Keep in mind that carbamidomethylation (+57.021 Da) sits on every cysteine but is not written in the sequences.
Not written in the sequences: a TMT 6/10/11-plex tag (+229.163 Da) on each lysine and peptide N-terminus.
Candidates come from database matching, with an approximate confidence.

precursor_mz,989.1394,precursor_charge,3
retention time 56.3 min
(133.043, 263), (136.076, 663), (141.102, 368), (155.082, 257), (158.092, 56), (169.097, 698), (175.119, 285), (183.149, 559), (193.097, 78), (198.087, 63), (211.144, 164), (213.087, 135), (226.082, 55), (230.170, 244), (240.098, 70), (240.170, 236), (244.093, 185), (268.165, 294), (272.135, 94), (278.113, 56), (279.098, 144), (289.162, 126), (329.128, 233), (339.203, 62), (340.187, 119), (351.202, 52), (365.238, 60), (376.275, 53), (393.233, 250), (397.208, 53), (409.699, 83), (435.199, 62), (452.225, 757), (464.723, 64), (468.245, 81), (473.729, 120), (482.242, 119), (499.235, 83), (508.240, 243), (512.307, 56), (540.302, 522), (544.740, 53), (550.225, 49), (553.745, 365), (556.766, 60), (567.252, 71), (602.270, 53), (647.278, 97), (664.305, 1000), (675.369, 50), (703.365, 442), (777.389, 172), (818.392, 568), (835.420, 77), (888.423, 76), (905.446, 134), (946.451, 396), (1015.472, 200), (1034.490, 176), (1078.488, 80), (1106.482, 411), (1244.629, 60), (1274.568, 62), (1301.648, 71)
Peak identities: 664.305 = y5, 452.225 = y3, 169.097 = internal-PA, 136.076 = immonium Y, 818.392 = b4, 183.149 = internal-PI-CO, 540.302 = b2, 703.365 = b3, 1106.482 = b6, 946.451 = b5, 141.102 = internal-PA-CO, 268.165 = internal-PAV, 175.119 = y1, 133.043 = immonium C(cam), 155.082 = internal-GP, 393.233 = b1, 230.170 = cleaved tag, 329.128 = internal-CPA, 244.093 = internal-DQ, 1034.490 = y8, 777.389 = y6, 211.144 = internal-PI, 279.098 = internal-YD, 213.087 = internal-PD, 905.446 = y7, 289.162 = y2, 340.187 = internal-PIE, 647.278 = y5-NH3, 272.135 = y2-NH3, 468.245 = internal-PIEQ, 1078.488 = a6, 888.423 = y7-NH3, 567.252 = y4, 1301.648 = y11, 435.199 = y3-NH3, 339.203 = internal-QLP, 1274.568 = b8, 1244.629 = y10, 365.238 = a1, 158.092 = y1-NH3, 512.307 = a2, 278.113 = internal-YN, 397.208 = internal-GPIE, 675.369 = a3, 550.225 = y4-NH3
Match: YFYDQCPAVAGYGPIEQLPDYNR, probability 99%
Molecular formula: C133[13C]4H194N31[15N]O40S | Mass error: +0.3 ppm | Observed mass: 2964.396 Da | Residues the ladder does not order: P7-A8, V9-Y12, P14-I15

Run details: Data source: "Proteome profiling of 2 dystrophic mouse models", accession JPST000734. This sample is of Mus musculus origin. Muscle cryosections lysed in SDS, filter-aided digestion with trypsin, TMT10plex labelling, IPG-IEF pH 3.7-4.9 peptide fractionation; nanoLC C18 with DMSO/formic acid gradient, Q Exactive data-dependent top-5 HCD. Experimental condition: strain: C57BL/6 background; material: tibialis anterior muscle; health: mixed: healthy and Duchenne muscular dystrophy models; time: 16 weeks of age; multiplexed genotypes: wild type, mdx, mdx52 (3 mice each); fraction: IEF fraction 16. Peptides were produced with trypsin as the protease. Acquired on Q Exactive with HCD.